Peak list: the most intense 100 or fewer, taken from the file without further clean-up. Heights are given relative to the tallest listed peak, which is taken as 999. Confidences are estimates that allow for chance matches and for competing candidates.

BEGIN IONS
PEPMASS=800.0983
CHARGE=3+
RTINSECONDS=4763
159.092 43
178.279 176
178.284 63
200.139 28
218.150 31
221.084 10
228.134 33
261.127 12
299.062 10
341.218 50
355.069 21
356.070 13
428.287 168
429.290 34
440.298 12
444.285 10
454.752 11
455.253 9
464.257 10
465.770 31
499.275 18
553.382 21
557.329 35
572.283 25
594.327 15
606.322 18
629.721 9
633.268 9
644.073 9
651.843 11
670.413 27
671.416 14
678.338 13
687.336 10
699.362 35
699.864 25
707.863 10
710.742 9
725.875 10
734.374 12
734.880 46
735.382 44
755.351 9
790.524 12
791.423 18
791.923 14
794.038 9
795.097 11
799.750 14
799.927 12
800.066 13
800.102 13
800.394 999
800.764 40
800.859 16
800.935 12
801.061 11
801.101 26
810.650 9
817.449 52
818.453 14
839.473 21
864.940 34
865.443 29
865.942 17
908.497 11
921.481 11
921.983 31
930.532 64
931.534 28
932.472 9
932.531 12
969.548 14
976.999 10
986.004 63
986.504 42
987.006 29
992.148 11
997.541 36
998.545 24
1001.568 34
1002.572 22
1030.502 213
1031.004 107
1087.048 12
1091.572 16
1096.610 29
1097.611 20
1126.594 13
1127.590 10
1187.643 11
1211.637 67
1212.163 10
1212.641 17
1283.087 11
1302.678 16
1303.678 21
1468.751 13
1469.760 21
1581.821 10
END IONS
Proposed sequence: RVAILGGGDSAVDWALM[+15.9949]LEPIAK, confident, 99%
Chemical formula: C107H176N28O32S
Monoisotopic mass: 2397.2726 Da
Mass error: +0.2 ppm
Matched intensity: 44%
Cleavages seen: 14 of 22
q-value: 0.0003
From protein: Ferredoxin--NADP reductase 2 (yumC, O05268)
Residues: 156-178
Organism: Bacillus subtilis
Order not shown by the fragments: R1-I4, G6-D9, S10-A11, P20-I21
Fragment matches:
y2 218.150
y4 428.287
y5 557.329
y6 670.413
y7 817.449
y8 930.532
y8^2+ 465.770
y9 1001.568
y10 1187.643
y10^2+ 594.327
y11 1302.678
y11^2+ 651.843
b4 440.298
b5 553.382
b9 839.473
b11 997.541
b11^2+ 499.275
b12 1096.610
b13 1211.637
b13^2+ 606.322
b14^2+ 699.362
b15 1468.751
b15^2+ 734.880
b16^2+ 791.423
b17^2+ 864.940
b18^2+ 921.481
b19^2+ 986.004
b22^2+ 1126.594
y2-H2O 200.139
b10-H2O 908.497
b10-H2O^2+ 454.752
b15-H2O^2+ 725.875
b19-H2O^2+ 976.999
a11 969.548
prec^3+ 800.102
internal-LGG 228.134
internal-LM[+15.9949] 261.127
internal-ILGG 341.218
imm. W 159.092
y4 isotope 429.290
b10-H2O^2+ isotope 455.253
y6 isotope 671.416
b14^2+ isotope 699.864
b15^2+ isotope 735.382
b16^2+ isotope 791.923
y7 isotope 818.453
b17^2+ isotope 865.443
b17^2+ 2nd isotope 865.942
y8 isotope 931.534
y8 2nd isotope 932.531
b19^2+ isotope 986.504
b19^2+ 2nd isotope 987.006
b11 isotope 998.545
y9 isotope 1002.572
b12 isotope 1097.611
b13 isotope 1212.641
y11 isotope 1303.678
b15 isotope 1469.760

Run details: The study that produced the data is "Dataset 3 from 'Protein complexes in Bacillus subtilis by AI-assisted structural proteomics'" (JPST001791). The sample was obtained from Bacillus subtilis subsp. subtilis str. 168. In-cell crosslinking mass spectrometry with the cleavable crosslinker DSSO was used to map protein-protein interactions in Bacillus subtilis. For this dataset the soluble proteome of crosslinked cells was separated by protein size exclusion chromatography into pools, each digested, with crosslinked peptides enriched and fractionated by cation exchange and peptide size exclusion chromatography before LC-MS; results were used to validate AlphaFold-Multimer models. Recorded for this sample: strain: 168; material: cells, soluble proteome; treatment: in-cell crosslinking with DSSO; extract: crosslinked peptides enriched by cation exchange and size exclusion chromatography. Cleavage enzyme: trypsin. The instrument in this experiment was Orbitrap Fusion Lumos.